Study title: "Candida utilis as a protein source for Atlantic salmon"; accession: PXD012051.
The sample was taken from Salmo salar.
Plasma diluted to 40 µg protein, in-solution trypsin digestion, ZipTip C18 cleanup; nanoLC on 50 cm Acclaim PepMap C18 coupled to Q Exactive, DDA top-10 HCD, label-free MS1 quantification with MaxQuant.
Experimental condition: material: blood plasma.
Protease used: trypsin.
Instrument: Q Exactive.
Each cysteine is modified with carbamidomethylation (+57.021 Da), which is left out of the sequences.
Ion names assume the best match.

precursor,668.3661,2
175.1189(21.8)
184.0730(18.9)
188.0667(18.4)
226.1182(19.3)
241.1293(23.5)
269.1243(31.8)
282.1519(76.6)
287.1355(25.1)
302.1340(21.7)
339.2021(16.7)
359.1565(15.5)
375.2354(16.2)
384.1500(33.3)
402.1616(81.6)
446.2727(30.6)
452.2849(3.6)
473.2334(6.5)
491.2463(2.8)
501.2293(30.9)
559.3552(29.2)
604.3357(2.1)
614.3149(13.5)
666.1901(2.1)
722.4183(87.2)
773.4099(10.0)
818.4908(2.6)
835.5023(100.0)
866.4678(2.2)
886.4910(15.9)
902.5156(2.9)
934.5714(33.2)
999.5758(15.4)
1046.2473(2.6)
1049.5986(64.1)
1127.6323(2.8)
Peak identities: y1 175.12; b2 188.07; b3-H2O 269.12; b3 287.14; int. SVD 302.13; y3 375.24; b4-H2O 384.15; b4 402.16; y4 446.27; a5 473.23; int. DVLY 491.25; b5 501.23; y5 559.36; b6 614.31; y6 722.42; y7 835.50; y8 934.57; y9 1049.60
Proposed peptide: [Carbamyl]-GSVDVLYLALSR 45%; or [Carbamyl]-GSVDVIYLALSR 45%
Mass alone cannot separate the I and L versions.
Observed mass: 1334.718 Da